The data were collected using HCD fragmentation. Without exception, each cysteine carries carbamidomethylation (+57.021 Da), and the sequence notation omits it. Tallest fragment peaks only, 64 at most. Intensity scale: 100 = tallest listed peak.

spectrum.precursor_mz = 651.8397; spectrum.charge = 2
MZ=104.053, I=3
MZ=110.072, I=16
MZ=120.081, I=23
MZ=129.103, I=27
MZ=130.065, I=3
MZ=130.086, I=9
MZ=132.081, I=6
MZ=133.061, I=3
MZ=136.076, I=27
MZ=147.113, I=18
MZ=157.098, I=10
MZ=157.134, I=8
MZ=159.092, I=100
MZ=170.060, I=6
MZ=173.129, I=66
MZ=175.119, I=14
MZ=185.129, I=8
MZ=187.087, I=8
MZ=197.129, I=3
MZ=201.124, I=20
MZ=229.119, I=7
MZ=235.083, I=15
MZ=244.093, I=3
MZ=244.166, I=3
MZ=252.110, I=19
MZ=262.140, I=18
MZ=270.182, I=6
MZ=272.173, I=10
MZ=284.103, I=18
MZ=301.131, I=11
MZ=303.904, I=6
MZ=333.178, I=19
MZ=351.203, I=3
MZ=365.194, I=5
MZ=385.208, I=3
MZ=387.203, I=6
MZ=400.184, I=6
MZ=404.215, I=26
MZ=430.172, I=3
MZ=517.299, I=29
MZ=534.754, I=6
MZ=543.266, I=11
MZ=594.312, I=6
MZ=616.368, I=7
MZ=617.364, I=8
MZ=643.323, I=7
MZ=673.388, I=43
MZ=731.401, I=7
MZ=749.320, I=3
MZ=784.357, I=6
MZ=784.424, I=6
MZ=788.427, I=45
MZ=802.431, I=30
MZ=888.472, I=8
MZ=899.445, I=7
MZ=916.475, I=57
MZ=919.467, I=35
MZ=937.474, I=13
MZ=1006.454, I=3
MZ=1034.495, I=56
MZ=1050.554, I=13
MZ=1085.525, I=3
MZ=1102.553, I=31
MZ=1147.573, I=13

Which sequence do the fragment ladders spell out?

The neutral mass calculated from the precursor m/z 651.8397 and charge 2+ is 1301.665 Da.

For the y series, read from the C-terminus and start from water plus a proton (19.018):
y1 147.113: +128.095 = K
y2 262.140: +115.027 = D
y3 333.178: +71.038 = A
y4 404.215: +71.037 = A
y5 517.299: +113.084 = L/I
y6 616.368: +99.069 = V
y7 673.388: +57.020 = G
y8 802.431: +129.043 = E
y9 916.475: +114.044 = N
y10 1102.553: +186.078 = W
From: last y ion; to: whole peptide (MH+); difference: 200.12 = a gap that fits L/I + S, or T + V (order open)

b ladder as read from the N-terminus, with a proton (1.007) as the base:
b2 201.124: +200.117 = a gap that fits L/I + S, or T + V (order open)
b3 387.203: +186.079 = W

These singly charged ions give only part of the sequence: [200.117]WNEGVLAADK. Leu and Ile weigh the same, so both are written L.

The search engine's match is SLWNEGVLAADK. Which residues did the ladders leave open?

The gap of 200.117 is SL, calculated 200.116.
Calculated mass 1301.662 Da; observed 1301.665 Da.

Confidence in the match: high
Annotation:
mz,ion
159.092,immonium W
173.129,a2
916.475,y9
673.388,y7
1102.553,y10
802.431,y8
517.299,y5
129.103,y1-H2O
404.215,y4
201.124,b2
333.178,y3
262.140,y2
147.113,y1
543.266,y10-NH3²⁺
301.131,internal WN
157.098,internal GV
130.086,y1-NH3
185.129,internal LA
157.134,internal LA-CO
643.323,p-NH3²⁺
616.368,y6
784.424,y8-H2O
387.203,b3
270.182,internal GVL
400.184,internal NEGV
244.093,internal NE
430.172,internal WNE
1085.525,y10-NH3